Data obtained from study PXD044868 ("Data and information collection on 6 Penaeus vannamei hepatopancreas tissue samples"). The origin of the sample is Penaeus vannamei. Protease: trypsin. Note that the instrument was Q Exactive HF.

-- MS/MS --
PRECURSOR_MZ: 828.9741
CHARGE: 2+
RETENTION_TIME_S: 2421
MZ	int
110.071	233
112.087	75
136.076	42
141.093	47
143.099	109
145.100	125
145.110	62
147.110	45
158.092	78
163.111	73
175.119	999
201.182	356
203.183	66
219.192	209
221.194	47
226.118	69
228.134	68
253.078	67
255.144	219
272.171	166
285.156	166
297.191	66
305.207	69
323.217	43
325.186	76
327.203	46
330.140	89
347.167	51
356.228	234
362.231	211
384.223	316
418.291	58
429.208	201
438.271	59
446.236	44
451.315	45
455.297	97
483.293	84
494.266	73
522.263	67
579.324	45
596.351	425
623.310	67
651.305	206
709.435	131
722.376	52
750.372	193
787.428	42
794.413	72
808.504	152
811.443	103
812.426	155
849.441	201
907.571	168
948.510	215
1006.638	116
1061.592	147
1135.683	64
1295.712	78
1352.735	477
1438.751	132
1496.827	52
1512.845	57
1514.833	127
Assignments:
- Imm-R-NH3, 112.087
- y1-NH3, 158.092
- y1, 175.119
- int(PAG), 226.118
- int(AGV), 228.134
- y2-NH3, 255.144
- y2, 272.171
- int(PAGV), 325.186
- b1, 362.231
- a2, 494.266
- b2, 522.263
- y6-NH3, 579.324
- y6, 596.351
- a3, 623.310
- b3, 651.305
- y7, 709.435
- a4, 722.376
- b4, 750.372
- y8, 808.504
- b5, 849.441
- y9, 907.571
- b6, 948.510
- y10, 1006.638
- b7, 1061.592
- y11, 1135.683
- y12, 1295.712
Leading candidate: (+304.21)-GC(+57.02)EVVVIPAGVPR (99%)
Molecular formula: C66[13C]7H125N20[15N]O20S
Bonds covered: 9 of 12
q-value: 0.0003
Protein match: Malate dehydrogenase (C7M84_009706, A0A423T5Y1)
Residues: 96-108
Taxon: Penaeus vannamei
Residues whose order the peaks leave open: P8-V11